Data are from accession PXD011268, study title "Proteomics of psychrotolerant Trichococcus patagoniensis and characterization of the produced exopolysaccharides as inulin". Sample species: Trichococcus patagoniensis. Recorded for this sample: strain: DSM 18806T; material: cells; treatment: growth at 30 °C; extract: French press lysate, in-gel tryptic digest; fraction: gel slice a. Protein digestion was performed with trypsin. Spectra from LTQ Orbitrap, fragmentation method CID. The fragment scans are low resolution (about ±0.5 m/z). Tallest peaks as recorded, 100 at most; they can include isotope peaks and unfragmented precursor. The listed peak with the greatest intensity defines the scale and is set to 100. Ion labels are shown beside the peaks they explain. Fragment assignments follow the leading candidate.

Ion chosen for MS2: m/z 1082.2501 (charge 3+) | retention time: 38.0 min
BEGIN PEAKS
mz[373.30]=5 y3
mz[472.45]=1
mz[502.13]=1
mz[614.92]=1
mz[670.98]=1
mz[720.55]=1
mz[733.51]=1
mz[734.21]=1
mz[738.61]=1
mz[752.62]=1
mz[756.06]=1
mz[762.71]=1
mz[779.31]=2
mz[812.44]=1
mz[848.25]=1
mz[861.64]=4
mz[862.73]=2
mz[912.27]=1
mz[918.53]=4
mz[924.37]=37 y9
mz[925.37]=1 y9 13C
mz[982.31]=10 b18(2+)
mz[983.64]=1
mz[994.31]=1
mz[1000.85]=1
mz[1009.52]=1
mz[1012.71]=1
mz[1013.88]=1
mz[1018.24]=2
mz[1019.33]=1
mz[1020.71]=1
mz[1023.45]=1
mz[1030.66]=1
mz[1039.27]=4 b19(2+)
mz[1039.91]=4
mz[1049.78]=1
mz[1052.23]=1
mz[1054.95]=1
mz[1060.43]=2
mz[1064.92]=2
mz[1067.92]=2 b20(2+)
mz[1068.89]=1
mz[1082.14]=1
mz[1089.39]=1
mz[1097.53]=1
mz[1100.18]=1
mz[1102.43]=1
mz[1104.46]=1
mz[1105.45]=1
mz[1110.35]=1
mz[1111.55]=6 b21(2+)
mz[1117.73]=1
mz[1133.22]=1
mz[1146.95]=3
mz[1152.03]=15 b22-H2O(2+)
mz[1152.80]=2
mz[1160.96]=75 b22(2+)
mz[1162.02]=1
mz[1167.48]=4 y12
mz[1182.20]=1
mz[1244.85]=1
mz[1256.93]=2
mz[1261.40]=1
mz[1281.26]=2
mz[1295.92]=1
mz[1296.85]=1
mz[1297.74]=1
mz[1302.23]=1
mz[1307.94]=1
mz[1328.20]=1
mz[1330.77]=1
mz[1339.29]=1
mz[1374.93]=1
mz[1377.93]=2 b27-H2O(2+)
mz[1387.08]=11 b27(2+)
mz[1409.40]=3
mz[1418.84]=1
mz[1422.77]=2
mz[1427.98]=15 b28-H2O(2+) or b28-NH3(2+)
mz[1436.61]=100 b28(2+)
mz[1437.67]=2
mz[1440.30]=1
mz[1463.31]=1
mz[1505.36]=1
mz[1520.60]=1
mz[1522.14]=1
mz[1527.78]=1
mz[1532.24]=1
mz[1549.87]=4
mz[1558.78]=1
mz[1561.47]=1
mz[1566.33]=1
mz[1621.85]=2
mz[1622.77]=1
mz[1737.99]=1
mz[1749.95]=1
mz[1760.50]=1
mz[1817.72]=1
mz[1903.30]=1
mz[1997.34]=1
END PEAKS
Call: KALAMAFDKQAYADVVLQNGSVPANGLVPEK
Reliability: confident
Modifications: none; Chemical formula: C145H234N38O44S; Theoretical neutral mass: 3243.6962 Da; Matched intensity: 74%; Backbone bonds with an ion: 7 of 30; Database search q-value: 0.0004; Species: Trichococcus patagoniensis; Measured neutral mass: 3243.728 Da; Order not shown by the fragments: K1-Q18, P23-L27, P29-K31